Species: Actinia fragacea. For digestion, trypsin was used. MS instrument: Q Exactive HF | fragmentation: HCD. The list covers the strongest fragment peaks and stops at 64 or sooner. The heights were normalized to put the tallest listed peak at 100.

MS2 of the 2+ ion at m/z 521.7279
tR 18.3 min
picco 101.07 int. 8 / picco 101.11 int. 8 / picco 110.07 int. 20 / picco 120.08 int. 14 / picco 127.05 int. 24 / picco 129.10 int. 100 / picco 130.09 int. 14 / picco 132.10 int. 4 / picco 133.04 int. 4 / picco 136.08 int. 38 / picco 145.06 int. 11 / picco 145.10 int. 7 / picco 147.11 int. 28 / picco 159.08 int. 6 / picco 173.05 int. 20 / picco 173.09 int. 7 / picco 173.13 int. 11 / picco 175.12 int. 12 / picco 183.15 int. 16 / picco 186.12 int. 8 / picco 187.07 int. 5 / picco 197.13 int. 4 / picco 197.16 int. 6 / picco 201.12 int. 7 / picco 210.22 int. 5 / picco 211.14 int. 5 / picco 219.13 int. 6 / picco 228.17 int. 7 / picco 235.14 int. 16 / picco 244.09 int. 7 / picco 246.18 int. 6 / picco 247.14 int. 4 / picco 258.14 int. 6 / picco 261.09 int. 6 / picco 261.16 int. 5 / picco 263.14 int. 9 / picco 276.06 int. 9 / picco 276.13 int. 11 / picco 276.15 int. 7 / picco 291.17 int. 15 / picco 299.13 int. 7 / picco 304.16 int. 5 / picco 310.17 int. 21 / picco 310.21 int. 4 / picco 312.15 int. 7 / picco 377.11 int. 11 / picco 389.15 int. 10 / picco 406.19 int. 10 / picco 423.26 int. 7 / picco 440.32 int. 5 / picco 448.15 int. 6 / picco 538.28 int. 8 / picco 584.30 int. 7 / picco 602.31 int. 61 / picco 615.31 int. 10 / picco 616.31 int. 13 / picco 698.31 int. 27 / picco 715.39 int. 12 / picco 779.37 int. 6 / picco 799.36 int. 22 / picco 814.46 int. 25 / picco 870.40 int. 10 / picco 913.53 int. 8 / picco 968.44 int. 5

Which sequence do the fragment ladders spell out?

For precursor m/z 521.7279 and charge 2+: neutral mass 1041.441 Da.

y series, read from the C-terminus, starting from water plus a proton (19.018):
y1 147.11: +128.09 = K
y2 310.17: +163.06 = Y
y3 423.26: +113.09 = L/I
y4 538.28: +115.02 = D
y5 698.31: +160.03 = C(+57.02)
y6 799.36: +101.05 = T
y7 870.40: +71.04 = A
MH+ - last y ion: 172.05 = tentatively D + G, order unknown

The b-ion series, read from the N-terminus, with a start of 1.007 (one proton):
b2 173.05: +172.04 = tentatively D + G, order unknown
b3 244.09: +71.04 = A

Combined: [gap 172.04]ATC(+57.02)DLYK. These steps give only the mass of each gap. Each L may be isoleucine.

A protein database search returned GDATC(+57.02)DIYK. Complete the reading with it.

172.04: GD, 172.048 by calculation
Its calculated mass is 1041.444 Da, and the precursor gives 1041.441.

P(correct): 99%
What each peak is:
101.11 → Imm-K
129.10 → y1-H2O
130.09 → y1-NH3
133.04 → Imm-C(cam)
136.08 → Imm-Y
145.06 → a2
147.11 → y1
173.05 → b2
244.09 → b3
310.17 → y2
377.11 → int(TC(+57.02)D)
389.15 → int(C(+57.02)DI)
423.26 → y3
448.15 → int(DATC(+57.02))
538.28 → y4
698.31 → y5
799.36 → y6
870.40 → y7